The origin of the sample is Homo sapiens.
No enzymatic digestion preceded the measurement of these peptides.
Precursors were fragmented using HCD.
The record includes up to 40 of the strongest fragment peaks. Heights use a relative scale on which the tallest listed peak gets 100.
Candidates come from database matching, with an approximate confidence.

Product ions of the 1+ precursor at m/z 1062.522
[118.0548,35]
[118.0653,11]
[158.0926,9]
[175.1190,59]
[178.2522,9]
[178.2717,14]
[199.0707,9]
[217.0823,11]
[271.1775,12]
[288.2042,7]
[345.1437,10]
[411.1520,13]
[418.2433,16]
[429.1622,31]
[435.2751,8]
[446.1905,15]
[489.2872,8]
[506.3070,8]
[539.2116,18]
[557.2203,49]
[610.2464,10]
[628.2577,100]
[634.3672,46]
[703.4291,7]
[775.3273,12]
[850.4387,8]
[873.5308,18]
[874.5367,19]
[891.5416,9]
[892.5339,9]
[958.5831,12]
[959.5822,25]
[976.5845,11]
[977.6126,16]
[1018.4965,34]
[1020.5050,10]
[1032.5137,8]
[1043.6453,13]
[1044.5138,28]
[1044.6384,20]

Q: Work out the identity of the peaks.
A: 175.1190 is y1+, 288.2042 is y2+, 435.2751 is y3+, 506.3070 is y4+, 634.3672 is y5+, 850.4387 is y7+, 429.1622 is b4+, 557.2203 is b5+, 628.2577 is b6+, 775.3273 is b7+, 489.2872 is y4-NH3+, 411.1520 is b4-H2O+, 539.2116 is b5-H2O+, 610.2464 is b6-H2O+, 1044.5138 is parent-H2O+, 199.0707 is int(SE-H2O), 217.0823 is int(SE), 345.1437 is int(SEQ), 446.1905 is int(TSEQ)

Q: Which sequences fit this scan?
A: [Gln->pyro-Glu]-QTSEQAFLR 0.99

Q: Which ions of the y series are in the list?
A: y1, y2, y3, y4, y5 and y7.

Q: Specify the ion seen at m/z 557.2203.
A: m/z 557.2203 represents b5+, namely the first 5 residues (QTSEQ), charge 1+.